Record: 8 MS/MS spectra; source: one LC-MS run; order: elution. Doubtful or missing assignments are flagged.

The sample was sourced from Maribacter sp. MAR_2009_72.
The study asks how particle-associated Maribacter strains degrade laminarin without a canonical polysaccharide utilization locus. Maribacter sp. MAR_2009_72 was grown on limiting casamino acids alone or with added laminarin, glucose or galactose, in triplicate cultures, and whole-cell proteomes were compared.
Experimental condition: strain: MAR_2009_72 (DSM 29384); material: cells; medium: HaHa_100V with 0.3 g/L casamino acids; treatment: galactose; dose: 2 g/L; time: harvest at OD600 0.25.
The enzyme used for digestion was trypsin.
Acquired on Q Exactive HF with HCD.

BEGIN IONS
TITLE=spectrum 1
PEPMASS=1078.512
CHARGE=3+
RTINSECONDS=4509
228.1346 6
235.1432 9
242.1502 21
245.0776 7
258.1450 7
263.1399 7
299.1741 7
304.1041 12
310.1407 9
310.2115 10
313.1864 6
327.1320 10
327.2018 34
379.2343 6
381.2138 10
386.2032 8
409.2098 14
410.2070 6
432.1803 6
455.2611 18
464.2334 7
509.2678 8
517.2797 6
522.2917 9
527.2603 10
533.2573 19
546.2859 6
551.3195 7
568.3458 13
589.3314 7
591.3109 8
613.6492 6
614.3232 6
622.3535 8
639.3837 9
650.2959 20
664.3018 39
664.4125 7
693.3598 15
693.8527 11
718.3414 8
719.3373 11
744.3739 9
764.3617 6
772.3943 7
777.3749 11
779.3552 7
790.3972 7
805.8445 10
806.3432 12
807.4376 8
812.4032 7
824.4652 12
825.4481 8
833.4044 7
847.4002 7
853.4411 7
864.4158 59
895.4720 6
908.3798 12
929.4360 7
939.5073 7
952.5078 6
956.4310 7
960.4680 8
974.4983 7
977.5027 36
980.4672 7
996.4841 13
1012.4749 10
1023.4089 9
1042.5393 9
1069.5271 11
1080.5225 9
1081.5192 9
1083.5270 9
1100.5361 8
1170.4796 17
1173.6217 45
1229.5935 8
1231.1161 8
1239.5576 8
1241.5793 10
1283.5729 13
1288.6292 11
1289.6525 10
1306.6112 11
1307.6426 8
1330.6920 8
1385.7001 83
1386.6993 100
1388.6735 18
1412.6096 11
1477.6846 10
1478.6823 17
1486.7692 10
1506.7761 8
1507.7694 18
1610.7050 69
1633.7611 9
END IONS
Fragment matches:
533.2573 y4
664.3018 y5
777.3749 y6
864.4158 y7
977.5027 y8
1173.6217 y10
1385.7001 y12
693.3598 y12^2
1486.7692 y13
1239.5576 y22^2
327.2018 b3
455.2611 b4
568.3458 b5
639.3837 b6
824.4652 b8
258.1450 y2-NH3
386.2032 y3-H2O
847.4002 y7-NH3
960.4680 y8-NH3
551.3195 b5-NH3
622.3535 b6-NH3
807.4376 b8-NH3
299.1741 internal-LAN
310.1407 internal-PDP
310.2115 internal-PVI
313.1864 internal-QLA
409.2098 internal-PDPV
522.2917 internal-PDPVI
1386.6993 y12 13C
ID: NVLQLANANSTEMDENTPDPVISIMEEQK isolated at M+3
Confidence: 0.65
Other possibilities: NVLQLAN[+0.9840]ANSTEMDENTPDPVISIMEEQK isolated at M+2 0.15; NVLQLANAN[+0.9840]STEMDENTPDPVISIMEEQK isolated at M+2 0.15; NVLQLANANSTEMDEN[+0.9840]TPDPVISIMEEQK isolated at M+2 0.05

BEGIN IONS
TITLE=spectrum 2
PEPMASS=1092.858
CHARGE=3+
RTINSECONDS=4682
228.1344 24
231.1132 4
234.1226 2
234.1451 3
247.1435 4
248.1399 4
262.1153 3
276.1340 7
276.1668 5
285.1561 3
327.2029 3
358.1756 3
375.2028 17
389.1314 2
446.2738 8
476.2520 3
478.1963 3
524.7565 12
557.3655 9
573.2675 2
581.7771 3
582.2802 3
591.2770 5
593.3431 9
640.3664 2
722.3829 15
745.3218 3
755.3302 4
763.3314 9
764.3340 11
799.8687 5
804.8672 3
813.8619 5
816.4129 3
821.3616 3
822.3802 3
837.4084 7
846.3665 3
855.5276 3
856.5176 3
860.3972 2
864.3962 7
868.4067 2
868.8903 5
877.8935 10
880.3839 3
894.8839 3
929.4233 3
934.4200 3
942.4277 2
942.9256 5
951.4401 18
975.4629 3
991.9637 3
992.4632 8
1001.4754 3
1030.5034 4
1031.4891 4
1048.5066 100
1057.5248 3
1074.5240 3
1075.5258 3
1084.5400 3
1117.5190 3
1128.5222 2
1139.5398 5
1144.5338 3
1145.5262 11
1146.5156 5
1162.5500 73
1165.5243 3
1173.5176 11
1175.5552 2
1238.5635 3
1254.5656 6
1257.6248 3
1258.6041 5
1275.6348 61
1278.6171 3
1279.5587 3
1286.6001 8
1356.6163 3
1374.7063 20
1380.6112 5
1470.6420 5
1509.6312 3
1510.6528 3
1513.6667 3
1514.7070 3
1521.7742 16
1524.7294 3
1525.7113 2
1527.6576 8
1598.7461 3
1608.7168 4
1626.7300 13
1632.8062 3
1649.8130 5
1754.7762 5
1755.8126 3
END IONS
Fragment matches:
276.1668 y2
446.2738 y4
593.3431 y5
722.3829 y6
837.4084 y7
951.4401 y8
1048.5066 y9
524.7565 y9^2
1162.5500 y10
581.7771 y10^2
1275.6348 y11
1374.7063 y12
1521.7742 y13
1649.8130 y14
1524.7294 y27^2
228.1344 b2
375.2028 b3
476.2520 b4
591.2770 b5
763.3314 b7
992.4632 b9
1139.5398 b10
1254.5656 b11
1470.6420 b13
1527.6576 b14
764.3340 b14^2
1626.7300 b15
813.8619 b15^2
1754.7762 b16
877.8935 b16^2
934.4200 y8-NH3
1030.5034 y9-H2O
1031.4891 y9-NH3
1144.5338 y10-H2O
1145.5262 y10-NH3
1257.6248 y11-H2O
1258.6041 y11-NH3
1632.8062 y14-NH3
816.4129 y14-H2O^2
358.1756 b3-NH3
573.2675 b5-H2O
745.3218 b7-H2O
846.3665 b8-H2O
1509.6312 b14-H2O
1510.6528 b14-NH3
755.3302 b14-H2O^2
1608.7168 b15-H2O
804.8672 b15-H2O^2
868.8903 b16-H2O^2
942.4277 b17-H2O^2
942.9256 b17-NH3^2
991.9637 b18-H2O^2
247.1435 internal-FV
248.1399 internal-QF-CO
276.1340 internal-QF
285.1561 internal-GVQ
327.2029 internal-VIN
389.1314 internal-TDGD
478.1963 internal-NFTD
582.2802 y10^2 13C
ID: INFTDGDTKFDTN[+0.9840]GVQFVINPNDEFGLTR isolated at M+1
Confidence: 0.90
Calculated monoisotopic mass: 3274.5419 Da

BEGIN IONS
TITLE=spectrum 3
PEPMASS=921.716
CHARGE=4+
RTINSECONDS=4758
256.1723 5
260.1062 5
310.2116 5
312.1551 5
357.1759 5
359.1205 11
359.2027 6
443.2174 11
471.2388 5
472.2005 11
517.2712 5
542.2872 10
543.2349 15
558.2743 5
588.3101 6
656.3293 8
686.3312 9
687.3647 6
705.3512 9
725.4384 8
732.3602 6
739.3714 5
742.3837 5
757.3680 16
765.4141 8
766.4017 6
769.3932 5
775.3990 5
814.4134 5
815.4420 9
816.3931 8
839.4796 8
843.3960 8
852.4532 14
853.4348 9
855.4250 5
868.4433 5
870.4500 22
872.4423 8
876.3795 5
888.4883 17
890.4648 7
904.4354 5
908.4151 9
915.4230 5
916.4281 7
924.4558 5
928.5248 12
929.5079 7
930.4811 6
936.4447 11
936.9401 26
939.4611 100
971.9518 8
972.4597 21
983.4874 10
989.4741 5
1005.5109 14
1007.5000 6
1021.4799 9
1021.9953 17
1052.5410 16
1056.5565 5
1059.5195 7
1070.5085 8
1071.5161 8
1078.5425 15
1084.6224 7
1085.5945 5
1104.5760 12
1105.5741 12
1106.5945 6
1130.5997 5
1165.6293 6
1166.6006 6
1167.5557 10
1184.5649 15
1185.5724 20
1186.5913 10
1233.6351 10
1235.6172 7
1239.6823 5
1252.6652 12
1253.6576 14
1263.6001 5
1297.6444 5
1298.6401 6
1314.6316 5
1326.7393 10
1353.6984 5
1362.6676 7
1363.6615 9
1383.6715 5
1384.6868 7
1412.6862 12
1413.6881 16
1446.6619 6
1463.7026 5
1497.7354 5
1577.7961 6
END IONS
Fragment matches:
443.2174 y3
542.2872 y4
705.3512 y5
939.4611 y7
1052.5410 y8
1165.6293 y9
1252.6652 y10
1497.7354 y12
1314.6316 y24^2
558.2743 b6
686.3312 b7
757.3680 b8
870.4500 b9
1297.6444 b14
1412.6862 b15
1070.5085 y19-NH3^2
1184.5649 y21-NH3^2
1362.6676 y25-NH3^2
853.4348 b9-NH3
924.4558 b10-NH3
1384.6868 a15
357.1759 internal-ALGD
359.1205 internal-GDAD
1253.6576 y10 13C
1298.6401 b14 13C
1413.6881 b15 13C
ID: AVMQGAQAIALGDADIVVAGGM[+15.9949]ENMSLIPHYVHMR isolated at M+2
Confidence: 0.70
Other possibilities: AVMQGAQAIALGDADIVVAGGMENM[+15.9949]SLIPHYVHMR isolated at M+2 0.20

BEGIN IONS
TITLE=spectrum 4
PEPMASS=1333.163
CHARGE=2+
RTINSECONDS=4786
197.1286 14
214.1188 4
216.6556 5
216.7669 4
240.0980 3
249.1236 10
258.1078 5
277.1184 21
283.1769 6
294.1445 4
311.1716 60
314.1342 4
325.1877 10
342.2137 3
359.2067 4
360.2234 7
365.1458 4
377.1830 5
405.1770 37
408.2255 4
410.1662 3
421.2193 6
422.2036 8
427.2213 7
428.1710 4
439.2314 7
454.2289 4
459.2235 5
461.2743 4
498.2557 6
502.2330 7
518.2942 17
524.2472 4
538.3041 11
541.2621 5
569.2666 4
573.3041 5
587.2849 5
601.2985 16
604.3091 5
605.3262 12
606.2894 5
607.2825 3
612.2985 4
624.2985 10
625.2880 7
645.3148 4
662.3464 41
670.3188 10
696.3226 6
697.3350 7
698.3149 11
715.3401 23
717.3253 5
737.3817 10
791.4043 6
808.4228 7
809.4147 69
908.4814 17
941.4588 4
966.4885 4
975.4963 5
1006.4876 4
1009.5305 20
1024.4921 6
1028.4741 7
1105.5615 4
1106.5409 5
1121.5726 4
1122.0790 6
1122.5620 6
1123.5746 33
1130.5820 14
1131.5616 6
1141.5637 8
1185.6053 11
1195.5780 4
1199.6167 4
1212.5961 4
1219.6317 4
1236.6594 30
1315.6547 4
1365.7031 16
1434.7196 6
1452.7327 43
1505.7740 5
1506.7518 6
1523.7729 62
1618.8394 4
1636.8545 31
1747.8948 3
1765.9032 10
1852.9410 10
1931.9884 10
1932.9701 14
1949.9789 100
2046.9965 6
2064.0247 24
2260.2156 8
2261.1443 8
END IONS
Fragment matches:
360.2234 y3
461.2743 y4
518.2942 y5
605.3262 y6
662.3464 y7
809.4147 y8
908.4814 y9
1009.5305 y10
1123.5746 y11
1236.6594 y12
1365.7031 y13
1452.7327 y14
1523.7729 y15
1636.8545 y16
1765.9032 y17
1852.9410 y18
1949.9789 y19
975.4963 y19^2
2064.0247 y20
1130.5820 y22^2
277.1184 b2
405.1770 b3
502.2330 b4
601.2985 b5
715.3401 b6
1028.4741 b9
1141.5637 b10
1212.5961 b11
342.2137 y3-H2O
645.3148 y7-NH3
791.4043 y8-H2O
1105.5615 y11-H2O
1106.5409 y11-NH3
1219.6317 y12-NH3
1434.7196 y14-H2O
1505.7740 y15-H2O
1506.7518 y15-NH3
1618.8394 y16-H2O
1747.8948 y17-H2O
1931.9884 y19-H2O
1932.9701 y19-NH3
966.4885 y19-H2O^2
2046.9965 y20-NH3
1121.5726 y22-H2O^2
1185.6053 y23-H2O^2
697.3350 b6-H2O
698.3149 b6-NH3
249.1236 a2
377.1830 a3
573.3041 a5
197.1286 internal-PV
214.1188 internal-VN
240.0980 internal-EQ-H2O
258.1078 internal-EQ
311.1716 internal-PVN
314.1342 internal-PSE
325.1877 internal-QPV
408.2255 internal-PVNP
427.2213 internal-PSEI
439.2314 internal-QPVN
454.2289 internal-EQPV
498.2557 internal-PSEIA
624.2985 internal-PVNPSE
1122.0790 y22-H2O^2 13C
ID: FEQPVNPSEIASELNTVFGSGTNVK isolated at M+1
Confidence: 0.99
Calculated monoisotopic mass: 2663.3079 Da
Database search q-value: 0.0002

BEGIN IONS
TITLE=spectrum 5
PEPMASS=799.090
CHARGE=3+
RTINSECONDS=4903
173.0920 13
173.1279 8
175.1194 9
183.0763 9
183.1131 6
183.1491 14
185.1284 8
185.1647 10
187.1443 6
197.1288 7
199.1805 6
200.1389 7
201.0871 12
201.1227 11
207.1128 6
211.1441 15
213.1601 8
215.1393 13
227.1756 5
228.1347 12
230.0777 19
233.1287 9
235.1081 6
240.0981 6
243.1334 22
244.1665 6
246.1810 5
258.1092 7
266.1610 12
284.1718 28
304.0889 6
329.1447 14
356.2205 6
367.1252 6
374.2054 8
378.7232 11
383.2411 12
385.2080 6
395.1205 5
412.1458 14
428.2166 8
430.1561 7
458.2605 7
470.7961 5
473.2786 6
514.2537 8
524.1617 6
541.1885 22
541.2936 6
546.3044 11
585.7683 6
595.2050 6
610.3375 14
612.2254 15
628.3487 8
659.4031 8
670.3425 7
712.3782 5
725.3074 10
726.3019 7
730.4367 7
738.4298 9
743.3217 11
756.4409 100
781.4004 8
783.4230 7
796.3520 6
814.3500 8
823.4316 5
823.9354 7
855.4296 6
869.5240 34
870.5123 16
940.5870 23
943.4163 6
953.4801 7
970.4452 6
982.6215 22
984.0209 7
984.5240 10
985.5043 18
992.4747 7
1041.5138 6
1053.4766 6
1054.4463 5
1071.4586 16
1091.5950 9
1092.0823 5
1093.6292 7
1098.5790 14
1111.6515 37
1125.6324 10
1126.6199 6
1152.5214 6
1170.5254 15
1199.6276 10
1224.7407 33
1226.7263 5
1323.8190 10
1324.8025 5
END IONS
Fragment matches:
284.1718 y2
383.2411 y3
546.3044 y4
756.4409 y6
378.7232 y6^2
869.5240 y7
982.6215 y8
1111.6515 y9
1224.7407 y10
1323.8190 y11
201.0871 b2
430.1561 b4
743.3217 b7
814.3500 b8
1071.4586 b10
1170.5254 b11
266.1610 y2-H2O
1093.6292 y9-H2O
183.0763 b2-H2O
412.1458 b4-H2O
541.1885 b5-H2O
612.2254 b6-H2O
725.3074 b7-H2O
726.3019 b7-NH3
796.3520 b8-H2O
1054.4463 b10-NH3
1152.5214 b11-H2O
173.0920 a2
183.1491 internal-LP-CO
185.1284 internal-AL
185.1647 internal-VI-CO
199.1805 internal-LL-CO
200.1389 internal-QV-CO
211.1441 internal-LP
213.1601 internal-VI
215.1393 internal-IE-CO
227.1756 internal-LL
228.1347 internal-QV
230.0777 internal-NN[+0.9840]
240.0981 internal-EQ-H2O
243.1334 internal-IE
258.1092 internal-EQ
329.1447 internal-AEQ
356.2205 internal-IEL
374.2054 internal-PLY
385.2080 internal-EALA
428.2166 internal-AEQV
473.2786 internal-PLYV
610.3375 internal-PLYVH
ID: EANN[+0.9840]EALAEQVIELLPLYVHK isolated at M+1
Confidence: 0.55
Other possibilities: EAN[+0.9840]NEALAEQVIELLPLYVHK isolated at M+1 0.35

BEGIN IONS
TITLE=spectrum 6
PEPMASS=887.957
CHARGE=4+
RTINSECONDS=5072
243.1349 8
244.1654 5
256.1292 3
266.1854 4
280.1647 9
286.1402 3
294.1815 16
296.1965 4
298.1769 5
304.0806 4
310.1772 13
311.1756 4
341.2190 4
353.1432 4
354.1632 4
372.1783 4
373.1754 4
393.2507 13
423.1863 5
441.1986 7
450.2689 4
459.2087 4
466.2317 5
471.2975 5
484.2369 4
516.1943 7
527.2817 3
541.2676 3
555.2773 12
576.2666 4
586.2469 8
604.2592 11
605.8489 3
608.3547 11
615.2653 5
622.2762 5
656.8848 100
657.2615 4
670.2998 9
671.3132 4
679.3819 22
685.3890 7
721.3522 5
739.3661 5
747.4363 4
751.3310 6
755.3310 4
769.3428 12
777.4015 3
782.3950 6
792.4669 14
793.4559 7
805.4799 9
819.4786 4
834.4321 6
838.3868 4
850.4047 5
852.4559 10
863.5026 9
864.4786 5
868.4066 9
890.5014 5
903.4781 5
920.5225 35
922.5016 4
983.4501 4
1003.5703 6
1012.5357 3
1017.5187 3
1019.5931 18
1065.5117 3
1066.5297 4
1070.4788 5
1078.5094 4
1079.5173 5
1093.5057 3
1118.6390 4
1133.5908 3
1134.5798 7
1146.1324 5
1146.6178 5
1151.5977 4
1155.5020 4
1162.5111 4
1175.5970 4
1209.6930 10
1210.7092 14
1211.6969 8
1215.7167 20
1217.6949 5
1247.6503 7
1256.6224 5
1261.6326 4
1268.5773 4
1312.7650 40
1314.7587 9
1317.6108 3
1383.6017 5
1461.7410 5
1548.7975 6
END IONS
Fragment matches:
310.1772 y2
679.3819 y6
792.4669 y7
863.5026 y8
920.5225 y9
1019.5931 y10
1215.7167 y12
608.3547 y12^2
1312.7650 y13
656.8848 y13^2
805.4799 y16^2
243.1349 b2
372.1783 b3
459.2087 b4
622.2762 b5
769.3428 b6
868.4066 b7
983.4501 b8
1155.5020 b10
1268.5773 b11
1383.6017 b12
354.1632 b3-H2O
441.1986 b4-H2O
604.2592 b5-H2O
751.3310 b6-H2O
850.4047 b7-H2O
256.1292 internal-PTG
280.1647 internal-PSL-H2O
286.1402 internal-N[+0.9840]GI
294.1815 internal-PPV
296.1965 internal-PVV
298.1769 internal-PSL
341.2190 internal-VGAL
393.2507 internal-PPVV
555.2773 internal-PTGLGE
ID: EIESYFVDN[+0.9840]GIDPTGLGEPSLPPVVGALANALYK isolated at M+2
Confidence: 0.90
Calculated monoisotopic mass: 3545.7817 Da

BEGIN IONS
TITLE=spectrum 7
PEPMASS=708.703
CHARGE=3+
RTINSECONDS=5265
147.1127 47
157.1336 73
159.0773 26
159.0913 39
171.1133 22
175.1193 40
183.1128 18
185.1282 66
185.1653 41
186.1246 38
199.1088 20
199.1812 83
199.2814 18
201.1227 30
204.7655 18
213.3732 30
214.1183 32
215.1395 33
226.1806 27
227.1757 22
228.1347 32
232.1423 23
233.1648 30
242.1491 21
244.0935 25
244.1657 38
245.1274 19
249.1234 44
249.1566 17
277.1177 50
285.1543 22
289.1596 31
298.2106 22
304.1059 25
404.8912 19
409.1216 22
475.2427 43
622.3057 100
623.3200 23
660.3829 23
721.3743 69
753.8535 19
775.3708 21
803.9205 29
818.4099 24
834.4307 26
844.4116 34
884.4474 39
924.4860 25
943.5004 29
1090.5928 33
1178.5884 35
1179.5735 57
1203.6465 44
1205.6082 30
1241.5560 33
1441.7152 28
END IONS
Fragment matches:
175.1193 y1
232.1423 y2
289.1596 y3
475.2427 y4
622.3057 y5
721.3743 y6
884.4474 y7
1241.5560 y11
185.1282 b2
298.2106 b3
157.1336 a2
228.1347 internal-LGG
242.1491 internal-ALG
244.0935 internal-GGE
159.0913 immonium W
ID: LALDATIALGGENYVFWGGR isolated at M+1
Confidence: 0.98
Calculated monoisotopic mass: 2122.0847 Da
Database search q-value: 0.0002

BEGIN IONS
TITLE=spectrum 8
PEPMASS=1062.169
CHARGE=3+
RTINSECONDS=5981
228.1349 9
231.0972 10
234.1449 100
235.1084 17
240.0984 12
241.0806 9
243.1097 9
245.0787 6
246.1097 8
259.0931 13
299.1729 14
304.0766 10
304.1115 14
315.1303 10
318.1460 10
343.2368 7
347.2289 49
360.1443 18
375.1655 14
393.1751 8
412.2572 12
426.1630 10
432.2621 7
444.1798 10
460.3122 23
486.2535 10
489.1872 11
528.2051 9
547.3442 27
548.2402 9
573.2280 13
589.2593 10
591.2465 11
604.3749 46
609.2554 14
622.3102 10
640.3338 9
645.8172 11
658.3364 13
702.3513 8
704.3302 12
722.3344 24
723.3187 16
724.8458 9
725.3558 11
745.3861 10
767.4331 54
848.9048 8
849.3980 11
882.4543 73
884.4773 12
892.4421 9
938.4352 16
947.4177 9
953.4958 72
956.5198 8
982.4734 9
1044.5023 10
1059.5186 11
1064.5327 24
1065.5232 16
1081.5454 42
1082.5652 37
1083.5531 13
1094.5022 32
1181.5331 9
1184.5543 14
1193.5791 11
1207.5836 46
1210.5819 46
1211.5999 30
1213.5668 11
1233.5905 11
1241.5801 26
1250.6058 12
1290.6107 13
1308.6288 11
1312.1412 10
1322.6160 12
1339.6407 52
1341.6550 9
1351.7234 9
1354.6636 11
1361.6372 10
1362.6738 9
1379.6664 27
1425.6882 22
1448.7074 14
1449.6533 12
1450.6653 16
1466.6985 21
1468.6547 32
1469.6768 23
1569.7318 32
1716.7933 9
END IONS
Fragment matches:
234.1449 y2
347.2289 y3
460.3122 y4
547.3442 y5
604.3749 y6
767.4331 y7
882.4543 y8
953.4958 y9
1081.5454 y10
1210.5819 y11
1339.6407 y12
1468.6547 y13
1569.7318 y14
1716.7933 y15
246.1097 b3
393.1751 b4
609.2554 b6
722.3344 b7
1094.5022 b10
1207.5836 b11
1308.6288 b12
1379.6664 b13
1466.6985 b14
1064.5327 y10-NH3
1193.5791 y11-NH3
1322.6160 y12-NH3
1450.6653 y13-H2O
375.1655 b4-H2O
591.2465 b6-H2O
704.3302 b7-H2O
1290.6107 b12-H2O
645.8172 b12-H2O^2
1361.6372 b13-H2O
1448.7074 b14-H2O
1449.6533 b14-NH3
724.8458 b14-H2O^2
848.9048 b16-H2O^2
849.3980 b16-NH3^2
231.0972 internal-TE
235.1084 internal-SF
241.0806 internal-EE-H2O
245.0787 internal-DE
259.0931 internal-EE
315.1303 internal-QAD
486.2535 internal-EIKD
ID: SASFSEIKDEITASFTEEEQADYGSLISK isolated at M+2
Confidence: 0.99
Calculated monoisotopic mass: 3181.4827 Da
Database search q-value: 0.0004